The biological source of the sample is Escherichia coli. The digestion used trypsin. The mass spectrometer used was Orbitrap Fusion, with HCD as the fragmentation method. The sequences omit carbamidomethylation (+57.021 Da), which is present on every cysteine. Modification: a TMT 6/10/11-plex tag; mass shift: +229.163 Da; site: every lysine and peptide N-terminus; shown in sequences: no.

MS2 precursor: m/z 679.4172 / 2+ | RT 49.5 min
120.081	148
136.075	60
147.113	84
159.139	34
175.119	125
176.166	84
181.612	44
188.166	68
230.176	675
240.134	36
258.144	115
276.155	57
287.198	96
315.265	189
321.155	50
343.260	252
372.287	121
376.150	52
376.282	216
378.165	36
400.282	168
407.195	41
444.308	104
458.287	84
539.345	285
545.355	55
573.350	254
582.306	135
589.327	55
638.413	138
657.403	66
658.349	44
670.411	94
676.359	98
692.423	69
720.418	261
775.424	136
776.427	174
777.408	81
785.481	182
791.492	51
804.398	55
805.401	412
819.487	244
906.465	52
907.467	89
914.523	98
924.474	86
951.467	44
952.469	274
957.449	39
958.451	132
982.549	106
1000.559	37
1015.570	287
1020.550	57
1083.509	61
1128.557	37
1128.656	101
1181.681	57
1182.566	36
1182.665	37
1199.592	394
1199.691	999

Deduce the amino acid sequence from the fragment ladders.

At charge 2+, a precursor m/z of 679.4172 gives a neutral mass of 1356.820 Da.

y series, C-terminal end first, starting from the mass of water plus a proton (19.018):
y1 376.282: +357.264 = K(+229.16)
y2 539.345: +163.063 = Y
y3 638.413: +99.068 = V
y4 785.481: +147.068 = F
y5 914.523: +129.042 = E
y6 1015.570: +101.047 = T
How far from the last y ion to MH+? 342.26 = L/I with the terminal +229.16

Reading the b ions from the N-terminus, with a proton (1.007) as the start:
b1 343.260: +342.253 = L/I with the terminal +229.16
b2 444.308: +101.048 = T
b3 573.350: +129.042 = E
b4 720.418: +147.068 = F
b5 819.487: +99.069 = V
b6 982.549: +163.062 = Y
Taking water and the last b ion from MH+ leaves 357.27 = K(+229.16)

Peptide matched to the spectrum: LTEFVYK, computed mass 1356.806 Da. The ladders do not distinguish L from I.

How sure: firm
Identified fragments: y6 at 1015.570; y2 at 539.345; b4 at 720.418; b3 at 573.350; b1 at 343.260; b5 at 819.487; y1 at 376.282; a1 at 315.265; y4 at 785.481; imm(F) at 120.081; y3 at 638.413; b6 at 982.549; b2 at 444.308; y5 at 914.523; prec-H2O²⁺ at 670.411; a4 at 692.423; imm(Y) at 136.075; a3 at 545.355; a5 at 791.492